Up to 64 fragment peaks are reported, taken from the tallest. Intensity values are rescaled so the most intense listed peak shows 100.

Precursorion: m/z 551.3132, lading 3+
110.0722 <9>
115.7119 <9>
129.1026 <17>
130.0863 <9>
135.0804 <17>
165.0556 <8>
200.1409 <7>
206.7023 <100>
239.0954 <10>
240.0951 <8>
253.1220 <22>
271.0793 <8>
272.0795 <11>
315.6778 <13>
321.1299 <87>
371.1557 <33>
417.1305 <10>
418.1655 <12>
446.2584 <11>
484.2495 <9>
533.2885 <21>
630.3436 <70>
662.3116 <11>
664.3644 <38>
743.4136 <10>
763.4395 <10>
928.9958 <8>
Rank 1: EPDKVIVQLPSGELK
Confidence in the match: tentative, 60%
Not ruled out: something unlisted (tentative, 40%)
Matched peaks: 446.2584 [y4]; 533.2885 [y5]; 630.3436 [y6]; 315.6778 [y6^2]; 129.1026 [y1-H2O]; 130.0863 [y1-NH3]; 664.3644 [b6-H2O]; 763.4395 [b7-H2O]; 371.1557 [internal PSGE]

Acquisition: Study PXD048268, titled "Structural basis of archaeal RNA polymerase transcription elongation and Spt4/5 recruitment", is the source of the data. The sample was taken from Pyrococcus furiosus. Protease: trypsin. The measurements were made on Q Exactive HF.